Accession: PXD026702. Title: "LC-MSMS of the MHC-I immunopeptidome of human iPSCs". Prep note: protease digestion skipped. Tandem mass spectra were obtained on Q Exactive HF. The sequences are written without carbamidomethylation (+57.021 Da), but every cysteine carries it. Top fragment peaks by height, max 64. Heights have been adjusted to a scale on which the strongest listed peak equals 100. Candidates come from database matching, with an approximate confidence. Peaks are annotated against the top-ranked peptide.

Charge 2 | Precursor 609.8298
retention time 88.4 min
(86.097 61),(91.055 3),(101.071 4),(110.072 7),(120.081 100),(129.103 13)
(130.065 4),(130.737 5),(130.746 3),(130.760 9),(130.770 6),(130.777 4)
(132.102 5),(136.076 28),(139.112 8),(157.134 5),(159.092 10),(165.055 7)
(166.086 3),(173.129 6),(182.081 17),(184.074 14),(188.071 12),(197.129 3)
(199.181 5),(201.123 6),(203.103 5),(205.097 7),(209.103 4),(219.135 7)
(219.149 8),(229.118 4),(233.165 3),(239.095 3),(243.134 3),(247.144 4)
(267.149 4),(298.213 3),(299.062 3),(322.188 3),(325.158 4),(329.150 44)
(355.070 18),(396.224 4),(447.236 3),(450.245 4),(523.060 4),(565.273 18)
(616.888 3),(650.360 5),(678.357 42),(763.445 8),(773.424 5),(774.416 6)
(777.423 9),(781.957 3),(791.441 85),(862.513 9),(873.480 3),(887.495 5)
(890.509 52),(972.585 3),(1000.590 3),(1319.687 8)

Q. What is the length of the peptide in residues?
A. It contains 10 residues.

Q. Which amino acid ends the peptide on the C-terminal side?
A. Tyrosine, written Y.

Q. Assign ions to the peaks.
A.
86.097  imm(L/I)
101.071  imm(Q)
110.072  imm(H)
120.081  imm(F)
136.076  imm(Y)
182.081  y1
201.123  int. DL-CO
209.103  b2
219.149  int. VF-CO
229.118  int. DL
247.144  int. VF
322.188  b3
329.150  y2
396.224  b7 2+
450.245  b4
565.273  b5
650.360  a6
678.357  b6
763.445  a7
773.424  b7-H2O
774.416  b7-NH3
791.441  b7
862.513  a8
873.480  b8-NH3
890.509  b8

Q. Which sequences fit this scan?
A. {"HAIQDLLVFY": "confident, 99%"}

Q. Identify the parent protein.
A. Inhibitor of Bruton tyrosine kinase (IBTK, Q9P2D0), residues 1314 to 1323.

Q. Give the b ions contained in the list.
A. b2, b3, b4, b5, b6, b7 and b8.

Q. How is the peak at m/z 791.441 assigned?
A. What appears at m/z 791.441 is b7, namely the first 7 residues (HAIQDLL), charge 1+.